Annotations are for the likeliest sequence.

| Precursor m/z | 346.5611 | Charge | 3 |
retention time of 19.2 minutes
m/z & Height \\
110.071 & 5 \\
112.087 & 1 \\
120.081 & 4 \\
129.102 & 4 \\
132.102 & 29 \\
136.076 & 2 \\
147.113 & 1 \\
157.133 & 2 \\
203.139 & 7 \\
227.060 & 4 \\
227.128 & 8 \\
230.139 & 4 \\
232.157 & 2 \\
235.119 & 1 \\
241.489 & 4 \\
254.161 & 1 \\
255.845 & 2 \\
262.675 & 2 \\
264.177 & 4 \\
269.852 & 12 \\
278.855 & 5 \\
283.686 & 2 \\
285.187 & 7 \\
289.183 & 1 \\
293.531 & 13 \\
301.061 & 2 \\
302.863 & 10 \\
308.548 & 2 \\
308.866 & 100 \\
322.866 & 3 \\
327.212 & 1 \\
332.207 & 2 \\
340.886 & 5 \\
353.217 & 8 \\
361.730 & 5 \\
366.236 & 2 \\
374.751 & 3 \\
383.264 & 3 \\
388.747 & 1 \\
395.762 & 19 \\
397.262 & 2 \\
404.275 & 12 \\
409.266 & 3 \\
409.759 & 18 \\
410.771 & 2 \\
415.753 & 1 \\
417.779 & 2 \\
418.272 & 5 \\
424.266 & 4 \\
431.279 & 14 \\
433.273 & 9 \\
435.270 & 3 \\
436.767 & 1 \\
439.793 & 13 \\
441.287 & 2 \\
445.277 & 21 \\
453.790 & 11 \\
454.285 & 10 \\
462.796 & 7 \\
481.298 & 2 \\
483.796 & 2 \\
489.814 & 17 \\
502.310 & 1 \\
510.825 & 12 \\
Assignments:
132.102: y1
203.139: y2
441.287: y8 2+
254.161: b2
283.686: b4 2+
361.730: b6 2+
418.272: b7 2+
453.790: b8 2+
353.217: b6-NH3 2+
409.266: b7-H2O 2+
409.759: b7-NH3 2+
445.277: b8-NH3 2+
340.886: p-NH3 3+
112.087: imm(R-NH3)
Assignment: RPRRVGIAL, 99%
Modified residues: none; Elemental formula: C45H84N18O10; Calculated monoisotopic mass: 1036.6618 Da; Share of listed intensity explained: 25%; Bonds covered: 6 of 8; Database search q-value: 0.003; Organism: Homo sapiens; Neutral mass: 1036.661 Da; Residues whose order the peaks leave open: V5-G6

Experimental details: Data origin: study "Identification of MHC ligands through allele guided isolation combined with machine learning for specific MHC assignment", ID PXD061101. Source organism: Homo sapiens. Conditions of this sample: strain: LP-1; material: cell line MHC class I immunopeptides; extract: 50% acetonitrile C18 elution. The samples were not digested with a protease. MS instrument: Q Exactive | fragmentation: HCD.